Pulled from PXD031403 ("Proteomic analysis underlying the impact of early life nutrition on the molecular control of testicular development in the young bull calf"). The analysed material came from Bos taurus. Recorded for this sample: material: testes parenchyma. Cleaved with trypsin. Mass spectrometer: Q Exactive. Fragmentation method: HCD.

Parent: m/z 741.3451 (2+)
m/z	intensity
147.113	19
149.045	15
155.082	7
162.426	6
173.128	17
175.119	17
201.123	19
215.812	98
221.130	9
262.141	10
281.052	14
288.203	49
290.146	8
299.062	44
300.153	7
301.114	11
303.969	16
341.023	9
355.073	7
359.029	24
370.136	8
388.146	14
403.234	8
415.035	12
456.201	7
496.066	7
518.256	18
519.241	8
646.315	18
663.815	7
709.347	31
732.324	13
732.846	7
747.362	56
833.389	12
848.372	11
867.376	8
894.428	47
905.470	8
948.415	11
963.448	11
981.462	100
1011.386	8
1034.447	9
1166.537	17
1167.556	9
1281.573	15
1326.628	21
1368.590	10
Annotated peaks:
175.119 y1 +R
288.203 y2 +L
403.234 y3 +D
518.256 y4 +D
646.315 y5 +Q
747.362 y6 +T
894.428 y7 +F
981.462 y8 +S
1166.537 y10 +GQ
1281.573 y11 +D
1368.590 y12 +S
201.123 b2 +LS
963.448 y8-H2O
173.128 a2
301.114 internal DGQ
388.146 internal SDGQ
Peptide call: LSDGQSFTQDDLR
Reliability: 99%
Mods: none
Share of listed intensity explained: 47%
Cleavages seen: 11 of 12
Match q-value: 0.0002
Protein's organism: Bos taurus
Observed mass: 1480.676 Da
Stretches of unproven order: G4-Q5